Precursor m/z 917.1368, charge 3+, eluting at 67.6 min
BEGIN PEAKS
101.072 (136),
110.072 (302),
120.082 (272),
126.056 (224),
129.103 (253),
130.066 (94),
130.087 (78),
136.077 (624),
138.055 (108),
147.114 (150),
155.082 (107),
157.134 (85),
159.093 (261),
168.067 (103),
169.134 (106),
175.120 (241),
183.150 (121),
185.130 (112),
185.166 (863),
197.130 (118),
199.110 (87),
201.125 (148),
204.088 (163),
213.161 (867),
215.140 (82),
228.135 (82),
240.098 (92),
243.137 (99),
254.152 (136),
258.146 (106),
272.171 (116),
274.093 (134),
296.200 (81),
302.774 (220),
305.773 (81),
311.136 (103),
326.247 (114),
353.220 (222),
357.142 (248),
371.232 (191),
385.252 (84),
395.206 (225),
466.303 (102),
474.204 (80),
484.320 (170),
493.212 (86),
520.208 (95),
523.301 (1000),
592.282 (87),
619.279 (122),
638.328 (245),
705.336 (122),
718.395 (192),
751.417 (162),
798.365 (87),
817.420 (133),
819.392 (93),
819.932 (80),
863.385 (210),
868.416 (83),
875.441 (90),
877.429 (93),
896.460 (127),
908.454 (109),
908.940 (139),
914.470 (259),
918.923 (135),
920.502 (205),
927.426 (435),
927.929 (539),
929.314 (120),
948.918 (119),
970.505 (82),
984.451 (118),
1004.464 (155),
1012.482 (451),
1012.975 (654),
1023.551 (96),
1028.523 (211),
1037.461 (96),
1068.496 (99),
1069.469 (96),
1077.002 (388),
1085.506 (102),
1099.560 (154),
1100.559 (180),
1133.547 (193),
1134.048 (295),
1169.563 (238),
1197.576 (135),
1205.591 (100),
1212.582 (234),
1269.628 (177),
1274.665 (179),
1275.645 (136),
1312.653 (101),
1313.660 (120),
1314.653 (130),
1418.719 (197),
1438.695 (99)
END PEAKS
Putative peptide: VLLSAIEGIPGSDYVNANYIDGYRK + a sodium ion in place of a proton (+21.982 Da) (site open)
Match confidence: fairly high, 90%
Annotation: 129.103 (y1-H2O), 130.087 (y1-NH3), 136.077 (immonium Y), 147.114 (y1), 185.166 (a2), 213.161 (b2), 326.247 (b3), 466.303 (b5-H2O), 484.320 (b5), 523.301 (y4), 638.328 (y5), 751.417 (y6), 798.365 (y13-NH3^2), 896.460 (y7-H2O), 914.470 (y7), 918.923 (y16-NH3^2), 927.426 (y16^2), 927.929 (y16^2 M+1), 1012.482 (y18^2), 1012.975 (y18^2 M+1), 1028.523 (y8), 1068.496 (y19-NH3^2), 1077.002 (y19^2), 1099.560 (y9), 1100.559 (y9 M+1), 1133.547 (y20^2), 1134.048 (y20^2 M+1), 1212.582 (y22^2), 1274.665 (b13)

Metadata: The study covers Mus musculus and Rattus norvegicus. Protein digestion was performed with trypsin. Fragment ions were generated by HCD.